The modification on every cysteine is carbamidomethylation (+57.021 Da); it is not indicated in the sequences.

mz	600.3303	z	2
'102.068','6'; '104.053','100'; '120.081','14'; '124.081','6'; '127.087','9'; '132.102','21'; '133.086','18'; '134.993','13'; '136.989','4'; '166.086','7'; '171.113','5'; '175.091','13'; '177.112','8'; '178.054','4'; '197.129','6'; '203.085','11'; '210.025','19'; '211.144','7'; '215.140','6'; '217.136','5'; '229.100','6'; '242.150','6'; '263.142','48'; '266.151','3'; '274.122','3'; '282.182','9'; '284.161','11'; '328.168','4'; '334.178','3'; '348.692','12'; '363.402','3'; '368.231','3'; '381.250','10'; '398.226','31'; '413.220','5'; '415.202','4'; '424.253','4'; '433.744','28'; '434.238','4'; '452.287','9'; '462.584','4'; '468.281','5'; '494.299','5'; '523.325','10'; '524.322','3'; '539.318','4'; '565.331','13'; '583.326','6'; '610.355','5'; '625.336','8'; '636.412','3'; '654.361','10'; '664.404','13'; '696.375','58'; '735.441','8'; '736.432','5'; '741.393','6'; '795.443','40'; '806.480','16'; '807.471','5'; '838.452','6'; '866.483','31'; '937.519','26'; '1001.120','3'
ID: MPVSPLAVAAML (high)
PTMs: none; Molecular formula: C54H94N12O14S2; Explained intensity: 60%; Observed mass: 1198.646 Da
Marked peaks:
y1 132.102
y2 263.142
y3 334.178
b2 229.100
b3 328.168
b4 415.202
b6 625.336
b7 696.375
b8 795.443
b9 866.483
b10 937.519
internal-AV 171.113
internal-AM-CO 175.091
internal-PV 197.129
internal-AM 203.085
internal-PL 211.144
internal-AVA 242.150
internal-PVS-H2O 266.151
internal-AAM 274.122
internal-PLA 282.182
internal-PVS 284.161
internal-PLAV 381.250
internal-PLAVA 452.287
internal-PVSPL 494.299
internal-PLAVAA 523.325
internal-PVSPLA 565.331
immonium M 104.053

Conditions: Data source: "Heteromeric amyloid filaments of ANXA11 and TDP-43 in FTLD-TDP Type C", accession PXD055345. In terms of species, the sample is from Homo sapiens. Experimental condition: material: prefrontal cortex, sarkosyl-insoluble filament extract; clinical group: FTLD-TDP type C; extract: sarkosyl-insoluble, chymotrypsin digest; fraction: 3. Enzyme used for proteolysis: chymotrypsin. MS/MS on Q Exactive Plus, fragmentation by HCD.